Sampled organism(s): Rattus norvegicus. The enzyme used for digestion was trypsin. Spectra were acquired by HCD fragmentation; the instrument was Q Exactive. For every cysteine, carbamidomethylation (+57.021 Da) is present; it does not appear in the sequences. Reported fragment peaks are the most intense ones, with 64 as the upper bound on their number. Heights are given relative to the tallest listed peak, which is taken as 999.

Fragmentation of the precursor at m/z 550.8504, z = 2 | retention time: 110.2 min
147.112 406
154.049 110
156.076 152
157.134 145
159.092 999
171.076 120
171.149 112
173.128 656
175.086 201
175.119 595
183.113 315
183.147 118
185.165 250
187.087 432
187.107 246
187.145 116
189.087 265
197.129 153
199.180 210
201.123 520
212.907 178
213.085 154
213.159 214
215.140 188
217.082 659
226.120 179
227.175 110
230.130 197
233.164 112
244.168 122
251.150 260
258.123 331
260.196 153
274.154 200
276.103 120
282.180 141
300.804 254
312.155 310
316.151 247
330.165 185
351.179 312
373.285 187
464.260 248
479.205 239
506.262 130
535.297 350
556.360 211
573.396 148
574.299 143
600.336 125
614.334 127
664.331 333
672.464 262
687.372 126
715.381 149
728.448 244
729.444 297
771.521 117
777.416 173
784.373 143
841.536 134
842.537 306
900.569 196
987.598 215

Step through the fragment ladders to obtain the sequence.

A precursor at m/z 550.8504 with charge 2+ means a neutral mass of 1099.686 Da.

The y ladder begins at 19.018 (water plus a proton) and is read from the C-terminus:
y1 147.112: +128.094 = K
y2 260.196: +113.084 = L/I
y3 373.285: +113.089 = L/I
y5 573.396: +200.111 = a gap that fits L/I + S, or T + V (order open)
y6 672.464: +99.068 = V
y8 900.569: +228.105 = a gap that fits D + L/I, or E + V, or M + P, or N + N (order open)
y9 987.598: +87.029 = S
From the end of the y ladder to the whole peptide (MH+): 113.10 = L/I

b series, N-terminal end first, starting from the mass of a proton (1.007):
b2 201.123: +200.116 = a gap that fits L/I + S, or T + V (order open)
b3 330.165: +129.042 = E

Across the two ladders, b 330.165 to the complement of y 672.464: 99.07 = V

These steps get as far as LSEVV[gap 200.111]LLK, leaving the gaps open. Mass does not tell L from I, so L stands for either.

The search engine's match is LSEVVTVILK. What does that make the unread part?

200.111 Da is TV, whose residues add up to 200.116.
The whole peptide comes to 1099.685 Da, against 1099.686 measured.

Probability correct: 0.99
Annotation: [(147.11, "y1"), (173.13, "a2"), (183.11, "b2-H2O"), (201.12, "b2"), (260.20, "y2"), (312.16, "b3-H2O"), (316.15, "internal SEV"), (330.17, "b3"), (373.29, "y3"), (573.40, "y5"), (672.46, "y6"), (900.57, "y8"), (987.60, "y9")]